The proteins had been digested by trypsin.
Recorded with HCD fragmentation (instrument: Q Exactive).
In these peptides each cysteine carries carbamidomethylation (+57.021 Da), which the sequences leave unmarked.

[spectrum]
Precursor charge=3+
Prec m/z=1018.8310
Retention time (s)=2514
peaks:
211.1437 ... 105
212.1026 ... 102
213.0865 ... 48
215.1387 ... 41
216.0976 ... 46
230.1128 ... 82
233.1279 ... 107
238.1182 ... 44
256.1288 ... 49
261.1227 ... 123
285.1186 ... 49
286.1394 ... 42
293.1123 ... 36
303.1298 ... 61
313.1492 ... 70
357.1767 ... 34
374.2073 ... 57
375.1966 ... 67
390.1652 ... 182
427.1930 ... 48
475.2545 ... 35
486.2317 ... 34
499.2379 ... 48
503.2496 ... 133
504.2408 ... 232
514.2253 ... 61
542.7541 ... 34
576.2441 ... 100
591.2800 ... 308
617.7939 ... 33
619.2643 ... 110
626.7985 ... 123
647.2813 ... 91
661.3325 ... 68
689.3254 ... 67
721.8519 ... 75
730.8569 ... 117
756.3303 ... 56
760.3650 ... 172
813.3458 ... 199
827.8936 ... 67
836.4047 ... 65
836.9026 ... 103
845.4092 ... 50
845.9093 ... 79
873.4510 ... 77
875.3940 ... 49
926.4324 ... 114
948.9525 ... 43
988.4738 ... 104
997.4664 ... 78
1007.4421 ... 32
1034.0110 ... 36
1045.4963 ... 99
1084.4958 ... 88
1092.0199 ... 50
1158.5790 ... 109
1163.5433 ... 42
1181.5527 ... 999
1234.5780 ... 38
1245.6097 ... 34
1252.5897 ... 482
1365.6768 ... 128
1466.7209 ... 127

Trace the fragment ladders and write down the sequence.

For the precursor at m/z 1018.8310 in charge state 3+, the neutral mass is 3053.471 Da.

Here is the y series, read from the C-terminus and starting from water plus a proton (19.018):
y? 375.1966: +356.1788 = residues left unassigned
y? 504.2408: +129.0442 = E
y? 619.2643: +115.0235 = D
y? 756.3303: +137.0660 = H
y? 813.3458: +57.0155 = G
y? 926.4324: +113.0866 = L/I
y? 997.4664: +71.0340 = A
y? 1084.4958: +87.0294 = S
y? 1181.5527: +97.0569 = P
y? 1252.5897: +71.0370 = A
y? 1365.6768: +113.0871 = L/I
y? 1466.7209: +101.0441 = T
Remaining mass between the last y ion and MH+: 1587.76 = residues left unassigned

b series, reading in from the N-terminus, initial value a proton (1.007):
b2 211.1437: +210.1364 = a gap that may be L/I + P (this step gives no order)
b3 374.2073: +163.0636 = Y
b4 503.2496: +129.0423 = E
b5 689.3254: +186.0758 = W
b6 760.3650: +71.0396 = A
b7 873.4510: +113.0860 = L/I
b8 988.4738: +115.0228 = D
b9 1045.4963: +57.0225 = G
b10 1158.5790: +113.0827 = L/I
b11 1245.6097: +87.0307 = S

Joining the ladders at b 1245.6097 and y 1466.7209: 343.16 = residues left unassigned

Combined: {210.1364}YEWALDGLS{343.16}TLAPSALGHDE{356.1788}. These steps give only the mass of each gap. L is written for L/I.

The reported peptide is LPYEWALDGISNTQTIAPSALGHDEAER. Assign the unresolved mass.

210.1364: LP, 210.137 by calculation
343.16: NTQ, 343.149 by calculation
356.1788: AER, 356.181 by calculation
The whole peptide comes to 3053.473 Da, against 3053.471 measured.

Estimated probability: 98%
Labelled peaks: 211.14 b2 | 212.10 int TQ-H2O | 215.14 int TI | 216.10 int NT | 230.11 int TQ | 233.13 int PY-CO | 238.12 int APS-H2O | 256.13 int APS | 261.12 int PY | 285.12 int SNT-H2O | 286.14 int LDG | 293.11 int YE | 303.13 int SNT | 357.18 int ALDG | 374.21 b3 | 375.20 y3 | 390.17 int PYE | 475.25 a4 | 486.23 y4-H2O | 499.24 y9²⁺ | 503.25 b4 | 504.24 y4 | 542.75 y10²⁺ | 576.24 int PYEW | 591.28 y11²⁺ | 617.79 y12-H2O²⁺ | 619.26 y5 | 626.80 y12²⁺ | 647.28 int PYEWA | 661.33 a5 | 689.33 b5 | 756.33 y6 | 760.37 b6 | 813.35 y7 | 873.45 b7 | 926.43 y8 | 948.95 y18²⁺ | 988.47 b8 | 997.47 y9 | 1034.01 y20²⁺ | 1045.50 b9 | 1084.50 y10 | 1158.58 b10 | 1163.54 y11-H2O | 1181.55 y11 | 1234.58 y12-H2O | 1245.61 b11 | 1252.59 y12 | 1365.68 y13 | 1466.72 y14